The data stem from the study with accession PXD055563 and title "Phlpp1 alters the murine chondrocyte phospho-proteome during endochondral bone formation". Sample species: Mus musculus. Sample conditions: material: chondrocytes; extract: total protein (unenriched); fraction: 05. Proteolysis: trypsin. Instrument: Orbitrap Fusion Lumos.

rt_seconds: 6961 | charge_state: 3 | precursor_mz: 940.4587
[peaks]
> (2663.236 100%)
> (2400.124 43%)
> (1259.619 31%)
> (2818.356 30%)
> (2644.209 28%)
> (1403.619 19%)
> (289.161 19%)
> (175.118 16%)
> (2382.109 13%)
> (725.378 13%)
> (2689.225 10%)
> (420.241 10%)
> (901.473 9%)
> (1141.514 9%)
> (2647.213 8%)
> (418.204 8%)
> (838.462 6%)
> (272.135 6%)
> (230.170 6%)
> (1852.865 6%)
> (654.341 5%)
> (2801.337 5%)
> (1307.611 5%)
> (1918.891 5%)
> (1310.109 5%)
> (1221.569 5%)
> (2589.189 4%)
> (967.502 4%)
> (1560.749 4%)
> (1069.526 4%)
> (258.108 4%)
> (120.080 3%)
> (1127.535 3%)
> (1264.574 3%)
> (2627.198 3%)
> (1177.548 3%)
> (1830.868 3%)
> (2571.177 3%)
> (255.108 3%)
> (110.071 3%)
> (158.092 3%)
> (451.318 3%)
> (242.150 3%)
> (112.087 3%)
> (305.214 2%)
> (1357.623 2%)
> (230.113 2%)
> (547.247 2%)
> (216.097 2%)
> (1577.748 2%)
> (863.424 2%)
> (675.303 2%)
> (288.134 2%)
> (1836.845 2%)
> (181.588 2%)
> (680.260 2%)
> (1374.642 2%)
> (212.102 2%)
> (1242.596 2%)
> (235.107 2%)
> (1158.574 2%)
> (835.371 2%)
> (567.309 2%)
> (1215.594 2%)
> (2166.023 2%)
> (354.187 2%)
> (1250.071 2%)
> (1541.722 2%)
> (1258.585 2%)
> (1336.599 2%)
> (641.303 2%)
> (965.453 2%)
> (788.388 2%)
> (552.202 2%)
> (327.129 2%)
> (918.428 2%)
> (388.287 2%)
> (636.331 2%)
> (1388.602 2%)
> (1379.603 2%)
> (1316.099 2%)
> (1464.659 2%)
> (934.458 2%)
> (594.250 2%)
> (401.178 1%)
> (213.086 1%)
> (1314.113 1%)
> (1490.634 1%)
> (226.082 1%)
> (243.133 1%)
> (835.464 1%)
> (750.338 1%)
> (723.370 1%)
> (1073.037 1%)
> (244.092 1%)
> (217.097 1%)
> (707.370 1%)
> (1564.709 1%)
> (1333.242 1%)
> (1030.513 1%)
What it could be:
#1 (tmtpro)-DFSALESQLQDTQELLQEENR + a sodium ion in place of a proton (+21.982 Da) (site open)	0.90
Source protein: Myosin-9 (Myh9, Q8VDD5)
Precursor neutral mass: 2818.354 Da
Identified fragments: 2400.124 -> y20; 1259.619 -> y10; 289.161 -> y2; 175.118 -> y1; 2382.109 -> y20-H2O; 725.378 -> b4; 420.241 -> b1; 901.473 -> y7; 418.204 -> y3; 838.462 -> b5; 272.135 -> y2-NH3; 654.341 -> b3; 1918.891 -> b14; 1560.749 -> b11; 120.080 -> imm. F; 1830.868 -> y15; 158.092 -> y1-NH3; 112.087 -> imm. R-NH3; 305.214 -> tag ion; 1357.623 -> y11-NH3; 547.247 -> y4; 863.424 -> y14-H2O++; 675.303 -> y5; 1374.642 -> y11; 1242.596 -> y10-NH3; 1158.574 -> y9; 567.309 -> b2; 2166.023 -> y18; 788.388 -> y6; 636.331 -> b3-H2O; 934.458 -> p-H2O+++; 401.178 -> y3-NH3; 707.370 -> b4-H2O; 1030.513 -> y8